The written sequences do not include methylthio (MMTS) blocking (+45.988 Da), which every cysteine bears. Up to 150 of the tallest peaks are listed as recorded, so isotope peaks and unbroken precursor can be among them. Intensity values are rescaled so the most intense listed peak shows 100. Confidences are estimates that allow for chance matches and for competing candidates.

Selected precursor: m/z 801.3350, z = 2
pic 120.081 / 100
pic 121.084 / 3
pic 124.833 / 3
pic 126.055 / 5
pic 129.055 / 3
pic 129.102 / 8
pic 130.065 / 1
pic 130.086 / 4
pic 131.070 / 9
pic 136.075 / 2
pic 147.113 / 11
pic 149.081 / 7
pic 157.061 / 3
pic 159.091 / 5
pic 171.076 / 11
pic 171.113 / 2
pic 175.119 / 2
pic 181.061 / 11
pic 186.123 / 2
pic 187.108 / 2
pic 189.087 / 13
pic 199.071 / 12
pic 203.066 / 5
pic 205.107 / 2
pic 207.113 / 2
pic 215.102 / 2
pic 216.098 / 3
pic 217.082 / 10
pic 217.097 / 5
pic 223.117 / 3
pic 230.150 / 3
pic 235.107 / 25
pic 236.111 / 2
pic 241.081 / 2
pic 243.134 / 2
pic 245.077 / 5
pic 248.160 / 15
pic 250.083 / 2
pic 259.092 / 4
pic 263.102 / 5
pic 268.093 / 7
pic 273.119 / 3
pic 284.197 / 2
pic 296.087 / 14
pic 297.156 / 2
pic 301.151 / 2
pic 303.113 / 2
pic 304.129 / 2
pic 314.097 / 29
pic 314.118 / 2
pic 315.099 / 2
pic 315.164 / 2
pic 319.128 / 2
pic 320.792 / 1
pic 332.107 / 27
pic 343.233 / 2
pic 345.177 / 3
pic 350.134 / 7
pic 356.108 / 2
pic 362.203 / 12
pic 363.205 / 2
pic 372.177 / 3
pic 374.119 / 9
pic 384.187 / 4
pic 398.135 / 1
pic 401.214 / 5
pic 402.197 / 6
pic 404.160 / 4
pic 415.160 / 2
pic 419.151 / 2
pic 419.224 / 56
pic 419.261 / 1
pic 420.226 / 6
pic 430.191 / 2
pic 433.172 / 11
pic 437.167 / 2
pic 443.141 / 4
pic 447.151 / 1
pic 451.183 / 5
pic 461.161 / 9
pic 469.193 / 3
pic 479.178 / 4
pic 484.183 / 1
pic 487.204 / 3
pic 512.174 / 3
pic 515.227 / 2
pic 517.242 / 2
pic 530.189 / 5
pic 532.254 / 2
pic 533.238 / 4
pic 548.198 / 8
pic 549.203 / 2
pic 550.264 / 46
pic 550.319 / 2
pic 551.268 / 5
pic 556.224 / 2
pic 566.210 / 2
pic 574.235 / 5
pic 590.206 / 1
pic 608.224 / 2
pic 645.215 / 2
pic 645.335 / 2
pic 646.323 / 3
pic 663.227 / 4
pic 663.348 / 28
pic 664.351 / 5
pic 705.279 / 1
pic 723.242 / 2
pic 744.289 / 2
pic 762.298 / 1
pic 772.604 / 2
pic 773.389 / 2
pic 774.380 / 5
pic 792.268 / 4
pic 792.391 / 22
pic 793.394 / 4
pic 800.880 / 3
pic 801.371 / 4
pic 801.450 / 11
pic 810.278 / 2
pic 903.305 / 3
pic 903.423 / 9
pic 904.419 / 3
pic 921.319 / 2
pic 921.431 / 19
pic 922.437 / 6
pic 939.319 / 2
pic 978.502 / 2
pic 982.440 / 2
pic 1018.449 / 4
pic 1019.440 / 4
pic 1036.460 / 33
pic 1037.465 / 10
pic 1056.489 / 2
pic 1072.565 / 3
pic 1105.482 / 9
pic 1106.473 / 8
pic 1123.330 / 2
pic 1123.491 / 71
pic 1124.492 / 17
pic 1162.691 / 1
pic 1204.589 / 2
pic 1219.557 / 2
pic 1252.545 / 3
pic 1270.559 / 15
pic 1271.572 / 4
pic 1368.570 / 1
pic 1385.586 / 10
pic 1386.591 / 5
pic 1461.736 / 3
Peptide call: ESDFSDEELMGNTK
Assignment confidence: secure, 99%
PTMs: none
Chemical formula: C65H100N16O29S
Theoretical neutral mass: 1600.6563 Da
Precursor mass error: -0.5 ppm
Observed mass: 1600.655 Da
Fragment annotation:
120.081	imm F
121.084	imm F M+1
129.102	y1-H2O
130.086	y1-NH3
147.113	y1
189.087	a2
199.071	b2-H2O
203.066	internal SD
207.113	internal FS-CO
216.098	internal NT
217.082	b2
217.097	internal FS-H2O
230.150	y2-H2O
235.107	internal FS
236.111	internal FS M+1
241.081	internal EE-H2O
243.134	internal EL
245.077	internal DE
248.160	y2
259.092	internal EE
263.102	internal DF
273.119	internal GNT
303.113	internal MGN
314.097	b3-H2O
315.099	b3-H2O M+1
332.107	b3
345.177	y3-NH3
350.134	internal SDF
356.108	internal DEE-H2O
362.203	y3
363.205	y3 M+1
372.177	internal EEL
374.119	internal DEE
401.214	y4-H2O
402.197	y4-NH3
404.160	internal MGNT
419.224	y4
420.226	y4 M+1
437.167	internal SDFS
451.183	a4
461.161	b4-H2O
479.178	b4
487.204	internal DEEL
532.254	y5-H2O
533.238	y5-NH3
548.198	b5-H2O
549.203	b5-H2O M+1
550.264	y5
551.268	y5 M+1
566.210	b5
645.335	y6-H2O
646.323	y6-NH3
663.227	b6-H2O
663.348	y6
664.351	y6 M+1
774.380	y7-H2O
792.268	b7-H2O
792.391	y7
793.394	y7 M+1
810.278	b7
903.423	y8-H2O
904.419	y8-H2O M+1
921.431	y8
922.437	y8 M+1
939.319	b8
1018.449	y9-H2O
1019.440	y9-NH3
1036.460	y9
1037.465	y9 M+1
1105.482	y10-H2O
1123.491	y10
1124.492	y10 M+1
1252.545	y11-H2O
1270.559	y11
1271.572	y11 M+1
1368.570	y12-NH3
1385.586	y12
1386.591	y12 M+1

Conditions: This sample is of Marchantia polymorpha origin. Proteins were proteolysed with trypsin. The instrument in this experiment was Orbitrap Exploris 480; ions were fragmented by HCD.